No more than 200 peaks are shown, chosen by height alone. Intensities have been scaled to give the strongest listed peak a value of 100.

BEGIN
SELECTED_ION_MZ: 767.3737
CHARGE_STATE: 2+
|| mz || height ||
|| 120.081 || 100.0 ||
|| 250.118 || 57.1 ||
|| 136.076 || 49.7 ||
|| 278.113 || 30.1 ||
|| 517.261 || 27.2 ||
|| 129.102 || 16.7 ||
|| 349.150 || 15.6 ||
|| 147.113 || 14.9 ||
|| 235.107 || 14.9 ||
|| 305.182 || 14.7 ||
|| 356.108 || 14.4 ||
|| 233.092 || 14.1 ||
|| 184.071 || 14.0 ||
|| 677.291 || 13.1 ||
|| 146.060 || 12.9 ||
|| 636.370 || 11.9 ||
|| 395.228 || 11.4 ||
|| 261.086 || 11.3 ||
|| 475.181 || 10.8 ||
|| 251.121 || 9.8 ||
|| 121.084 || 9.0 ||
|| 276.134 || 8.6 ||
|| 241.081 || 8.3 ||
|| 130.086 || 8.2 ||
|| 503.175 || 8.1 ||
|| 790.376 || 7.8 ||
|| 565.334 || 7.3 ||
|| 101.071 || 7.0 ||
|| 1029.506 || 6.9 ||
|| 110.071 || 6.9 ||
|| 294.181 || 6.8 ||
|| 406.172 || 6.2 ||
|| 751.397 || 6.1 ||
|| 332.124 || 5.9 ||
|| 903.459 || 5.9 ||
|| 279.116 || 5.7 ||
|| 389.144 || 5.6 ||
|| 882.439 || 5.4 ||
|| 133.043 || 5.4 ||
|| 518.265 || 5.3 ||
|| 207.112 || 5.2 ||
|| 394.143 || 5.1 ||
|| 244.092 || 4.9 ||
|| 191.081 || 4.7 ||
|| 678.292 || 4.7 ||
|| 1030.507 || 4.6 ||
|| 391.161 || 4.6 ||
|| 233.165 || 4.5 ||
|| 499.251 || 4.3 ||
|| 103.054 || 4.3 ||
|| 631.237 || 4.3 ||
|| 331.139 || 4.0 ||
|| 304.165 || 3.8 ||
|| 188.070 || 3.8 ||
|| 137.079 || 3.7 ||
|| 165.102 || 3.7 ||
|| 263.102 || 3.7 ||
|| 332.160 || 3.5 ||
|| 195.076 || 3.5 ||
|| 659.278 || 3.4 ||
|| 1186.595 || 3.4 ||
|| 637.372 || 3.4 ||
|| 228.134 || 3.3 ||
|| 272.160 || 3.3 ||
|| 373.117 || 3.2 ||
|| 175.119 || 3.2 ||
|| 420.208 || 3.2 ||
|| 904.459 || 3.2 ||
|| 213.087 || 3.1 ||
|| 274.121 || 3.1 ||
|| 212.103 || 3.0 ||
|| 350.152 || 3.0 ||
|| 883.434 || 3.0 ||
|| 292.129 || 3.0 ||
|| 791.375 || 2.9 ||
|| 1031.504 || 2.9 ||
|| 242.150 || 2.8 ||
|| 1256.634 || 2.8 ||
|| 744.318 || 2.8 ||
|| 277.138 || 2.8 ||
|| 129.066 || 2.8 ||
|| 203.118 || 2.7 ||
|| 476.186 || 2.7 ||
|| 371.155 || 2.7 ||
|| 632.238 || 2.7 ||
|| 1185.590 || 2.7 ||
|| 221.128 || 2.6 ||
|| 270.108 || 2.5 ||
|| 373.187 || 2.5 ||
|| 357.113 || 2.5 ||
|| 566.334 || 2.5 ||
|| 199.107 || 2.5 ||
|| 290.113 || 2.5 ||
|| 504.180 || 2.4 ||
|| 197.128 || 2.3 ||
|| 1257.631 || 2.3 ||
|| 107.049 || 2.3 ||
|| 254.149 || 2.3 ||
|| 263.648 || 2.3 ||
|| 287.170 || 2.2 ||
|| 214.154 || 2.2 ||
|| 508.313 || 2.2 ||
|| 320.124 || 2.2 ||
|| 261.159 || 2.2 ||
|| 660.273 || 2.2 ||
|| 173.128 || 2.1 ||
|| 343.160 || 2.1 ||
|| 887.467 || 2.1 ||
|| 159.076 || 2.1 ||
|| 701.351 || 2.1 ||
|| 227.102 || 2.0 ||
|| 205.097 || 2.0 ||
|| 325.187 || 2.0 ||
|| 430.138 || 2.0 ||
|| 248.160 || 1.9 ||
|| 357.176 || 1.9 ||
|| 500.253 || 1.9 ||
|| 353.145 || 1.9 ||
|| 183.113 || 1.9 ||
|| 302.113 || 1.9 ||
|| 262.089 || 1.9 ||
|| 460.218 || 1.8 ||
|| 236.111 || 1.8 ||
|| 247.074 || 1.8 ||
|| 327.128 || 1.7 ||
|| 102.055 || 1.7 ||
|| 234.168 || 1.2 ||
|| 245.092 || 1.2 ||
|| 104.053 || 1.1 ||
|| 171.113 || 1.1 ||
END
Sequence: NYAGVFMDAGLTFK (0.99)
Modified residues: none
Molecular formula: C71H104N16O20S
Precursor error: -0.3 ppm
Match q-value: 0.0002
From protein: Complement C3 (C3, P01026)
Taxon: Rattus norvegicus
Peak identities:
120.081  F immonium
250.118  a2
136.076  Y immonium
278.113  b2
129.102  y1-H2O
349.150  b3
147.113  y1
235.107  int. YA
636.370  y6
395.228  y3
261.086  b2-NH3
251.121  int. FM-CO
121.084  F immonium isotope
130.086  y1-NH3
565.334  y5
101.071  int. AG-CO
1029.506  y9
294.181  y2
406.172  b4
751.397  y7
332.124  b3-NH3
279.116  int. FM
389.144  b4-NH3
882.439  y8
207.112  int. YA-CO
394.143  int. FMD
244.092  int. DAG
1030.507  y9 isotope
331.139  b3-H2O
304.165  int. GVF
137.079  Y immonium isotope
1186.595  y11 isotope
637.372  y6 isotope
228.134  int. AGV
272.160  int. GLT
350.152  b3 isotope
292.129  int. YAG
1031.504  y9 2nd isotope
242.150  int. AGL
1256.634  y12
129.066  int. AG
1185.590  y11
566.334  y5 isotope
1257.631  y12 isotope
254.149  int. GLT-H2O
508.313  y4
701.351  y13-H2O++
357.176  int. DAGL
262.089  b2-NH3 isotope
236.111  int. YA isotope
247.074  int. MD
104.053  M immonium
171.113  int. GL

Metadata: Sample source (organism): Rattus norvegicus. Experimental condition: method: nanoLC-MS/MS, data-dependent acquisition, label-free. The digest was prepared with trypsin.